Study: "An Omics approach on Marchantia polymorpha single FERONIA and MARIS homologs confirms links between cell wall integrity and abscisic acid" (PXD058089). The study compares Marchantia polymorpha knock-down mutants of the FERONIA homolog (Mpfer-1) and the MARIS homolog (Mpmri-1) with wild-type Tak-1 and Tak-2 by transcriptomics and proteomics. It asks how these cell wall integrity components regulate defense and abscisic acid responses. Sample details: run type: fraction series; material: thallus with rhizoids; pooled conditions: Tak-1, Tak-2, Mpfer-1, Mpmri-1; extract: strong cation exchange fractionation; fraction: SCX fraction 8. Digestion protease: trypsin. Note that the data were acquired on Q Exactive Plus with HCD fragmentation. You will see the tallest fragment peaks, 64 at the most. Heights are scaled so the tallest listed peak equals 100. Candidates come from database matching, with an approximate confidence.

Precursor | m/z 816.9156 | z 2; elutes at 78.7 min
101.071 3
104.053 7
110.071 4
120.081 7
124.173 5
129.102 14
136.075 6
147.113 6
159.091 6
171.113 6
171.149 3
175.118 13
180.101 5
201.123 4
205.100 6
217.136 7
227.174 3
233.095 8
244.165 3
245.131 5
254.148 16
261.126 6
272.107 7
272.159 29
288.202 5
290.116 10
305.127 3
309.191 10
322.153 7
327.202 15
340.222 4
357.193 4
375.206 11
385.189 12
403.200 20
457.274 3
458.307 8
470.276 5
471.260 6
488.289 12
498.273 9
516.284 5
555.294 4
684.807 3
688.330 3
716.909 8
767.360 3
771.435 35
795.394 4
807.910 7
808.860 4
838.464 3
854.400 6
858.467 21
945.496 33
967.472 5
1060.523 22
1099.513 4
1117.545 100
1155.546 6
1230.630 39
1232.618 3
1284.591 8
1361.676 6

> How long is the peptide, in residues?
16 residues long.

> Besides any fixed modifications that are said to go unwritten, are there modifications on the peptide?
None to report.

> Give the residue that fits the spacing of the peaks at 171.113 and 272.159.
The gap amounts to 101.046; the matching residue is threonine (T) at residue mass 101.048.

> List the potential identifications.
LGTMLGDSSPSEGLLR (confident)

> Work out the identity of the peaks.
104.053 → immonium M
171.113 → b2
175.118 → y1
205.100 → int(TM-CO)
217.136 → int(ML-CO)
227.174 → int(LL)
233.095 → int(TM)
244.165 → a3
245.131 → int(ML)
254.148 → b3-H2O
272.107 → int(GTM-H2O)
272.159 → b3
288.202 → y2
290.116 → int(GTM)
375.206 → a4
385.189 → b4-H2O
403.200 → b4
458.307 → y4
488.289 → a5
498.273 → b5-H2O
516.284 → b5
555.294 → b6-H2O
688.330 → b7
771.435 → y7
807.910 → parent-H2O++
858.467 → y8
945.496 → y9
1060.523 → y10
1117.545 → y11
1230.630 → y12
1361.676 → y13
Probable co-eluting peptide: WYEGMLSSGYEGVR, charge 2, m/z 817.37; its peaks: y7 767.360, y8 854.400, y11 1155.546, y12 1284.591